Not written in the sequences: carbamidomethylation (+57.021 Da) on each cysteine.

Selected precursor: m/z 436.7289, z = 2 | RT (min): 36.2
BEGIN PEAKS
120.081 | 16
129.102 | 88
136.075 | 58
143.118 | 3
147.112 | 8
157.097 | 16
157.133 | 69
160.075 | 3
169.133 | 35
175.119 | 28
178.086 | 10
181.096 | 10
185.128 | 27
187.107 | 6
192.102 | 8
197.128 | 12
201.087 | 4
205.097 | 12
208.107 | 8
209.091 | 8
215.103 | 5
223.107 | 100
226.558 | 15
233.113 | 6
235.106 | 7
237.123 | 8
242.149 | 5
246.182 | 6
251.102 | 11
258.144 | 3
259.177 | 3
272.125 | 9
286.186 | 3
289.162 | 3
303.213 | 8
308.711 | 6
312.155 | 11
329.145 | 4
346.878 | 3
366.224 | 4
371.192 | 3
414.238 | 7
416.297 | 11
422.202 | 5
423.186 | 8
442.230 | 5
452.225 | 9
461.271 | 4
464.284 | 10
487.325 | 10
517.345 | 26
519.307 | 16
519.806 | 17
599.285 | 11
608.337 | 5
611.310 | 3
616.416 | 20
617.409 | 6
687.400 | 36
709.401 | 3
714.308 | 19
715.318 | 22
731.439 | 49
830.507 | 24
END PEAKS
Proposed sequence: YTFSVQK (medium)
Neutral mass: 871.443 Da
Fragment assignments: 147.112 y1 | 461.271 y4 | 608.337 y5 | 709.401 y6 | 129.102 y1-H2O | 258.144 y2-NH3 | 237.123 a2 | 120.081 immonium F | 136.075 immonium Y

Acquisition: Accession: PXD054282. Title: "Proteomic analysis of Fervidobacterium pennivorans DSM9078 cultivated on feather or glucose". Species: Fervidobacterium pennivorans DSM 9078. Sample conditions: strain: DSM 9078; genome: CP003260. Digestion enzyme: trypsin. For these measurements the instrument was Orbitrap Exploris 480.